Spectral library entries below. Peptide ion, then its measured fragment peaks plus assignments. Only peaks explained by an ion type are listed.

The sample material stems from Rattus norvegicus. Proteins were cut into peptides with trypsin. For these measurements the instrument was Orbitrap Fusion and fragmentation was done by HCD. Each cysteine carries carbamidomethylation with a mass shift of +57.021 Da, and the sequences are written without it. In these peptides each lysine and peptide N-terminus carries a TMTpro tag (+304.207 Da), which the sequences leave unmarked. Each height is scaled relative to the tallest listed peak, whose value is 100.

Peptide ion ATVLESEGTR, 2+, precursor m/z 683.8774
157.108 3 y(1)-H2O
158.092 21 y(1)-NH3
159.076 4 int GT
173.128 3 int TV-CO
175.119 61 y(1)
199.071 3 int ES-H2O
201.123 4 int TV
217.082 5 int ES
243.134 7 int LE
259.140 10 y(2)-NH3
274.103 4 int SEG
276.166 6 y(2)
305.214 15 tag ion
312.155 3 int LES-H2O
314.207 3 int TVL
315.178 2 y(3)-H2O
316.161 20 y(3)-NH3
330.165 3 int LES
333.188 100 y(3)
348.256 14 a(1)
375.151 3 int SEGT
376.251 37 b(1)
445.204 5 y(4)-NH3
449.304 3 a(2)
459.288 3 b(2)-H2O
462.230 9 y(4)
477.299 29 b(2)
531.251 4 y(5)-H2O
532.236 6 y(5)-NH3
548.372 9 a(3)
549.262 74 y(5)
558.357 6 b(3)-H2O
576.367 48 b(3)
661.457 2 a(4)
674.872 11 prec-H2O++
678.305 10 y(6)
689.451 31 b(4)
774.362 4 y(7)-NH3
790.498 3 a(5)
791.389 16 y(7)
818.493 24 b(5)
887.515 6 b(6)-H2O
890.457 11 y(8)
905.526 10 b(6)
973.493 3 y(9)-H2O
991.505 24 y(9)
1006.575 3 a(7)
1016.557 3 b(7)-H2O
1034.567 7 b(7)
1091.589 3 b(8)
ID confidence: confident, 99%